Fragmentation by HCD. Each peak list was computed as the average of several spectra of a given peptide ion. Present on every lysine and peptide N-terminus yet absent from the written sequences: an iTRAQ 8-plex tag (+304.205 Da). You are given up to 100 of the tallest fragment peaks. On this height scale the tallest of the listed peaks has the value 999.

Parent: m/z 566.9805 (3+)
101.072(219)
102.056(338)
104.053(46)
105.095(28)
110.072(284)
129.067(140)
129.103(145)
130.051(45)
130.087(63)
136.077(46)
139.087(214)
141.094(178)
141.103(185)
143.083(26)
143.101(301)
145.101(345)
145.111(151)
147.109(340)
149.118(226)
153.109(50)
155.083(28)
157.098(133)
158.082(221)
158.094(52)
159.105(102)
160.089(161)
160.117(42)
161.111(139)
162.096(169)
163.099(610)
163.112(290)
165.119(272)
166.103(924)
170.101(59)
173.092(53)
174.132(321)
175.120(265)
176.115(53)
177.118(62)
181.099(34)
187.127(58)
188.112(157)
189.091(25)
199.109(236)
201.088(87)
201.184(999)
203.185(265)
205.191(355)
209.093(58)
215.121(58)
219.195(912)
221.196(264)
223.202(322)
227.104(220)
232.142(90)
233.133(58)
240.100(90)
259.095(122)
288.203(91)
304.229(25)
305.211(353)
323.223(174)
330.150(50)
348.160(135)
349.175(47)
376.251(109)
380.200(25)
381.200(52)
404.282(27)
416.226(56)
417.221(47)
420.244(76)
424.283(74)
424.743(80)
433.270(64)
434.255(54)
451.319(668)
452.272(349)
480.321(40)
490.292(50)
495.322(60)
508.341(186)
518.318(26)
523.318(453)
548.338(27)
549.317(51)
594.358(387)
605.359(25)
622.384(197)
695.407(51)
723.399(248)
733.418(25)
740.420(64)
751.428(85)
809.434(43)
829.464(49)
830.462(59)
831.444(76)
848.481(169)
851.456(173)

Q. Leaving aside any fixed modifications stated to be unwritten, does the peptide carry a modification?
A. None to report.

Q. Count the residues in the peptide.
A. 10 amino acid residues.

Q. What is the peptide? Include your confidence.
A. FAAEQPENGK, very high

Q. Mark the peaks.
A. y1 451.319 | y2 508.341 | y3 622.384 | y4 751.428 | y5 848.481 | y5²⁺ 424.743 | b2 523.318 | b3 594.358 | b4 723.399 | b5 851.456 | y3-NH3 605.359 | y4-H2O 733.418 | y5-H2O 830.462 | y5-NH3²⁺ 416.226 | a1 424.283 | a2 495.322 | a4 695.407 | Imm-Q 101.072 | Imm-E 102.056 | intact tag 305.211

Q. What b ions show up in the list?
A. b2, b3, b4 and b5.

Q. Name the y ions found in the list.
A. y1, y2, y3, y4 and y5.

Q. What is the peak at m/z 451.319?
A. The ion at m/z 451.319 is y1, corresponding to the last residue (K), charge 1+.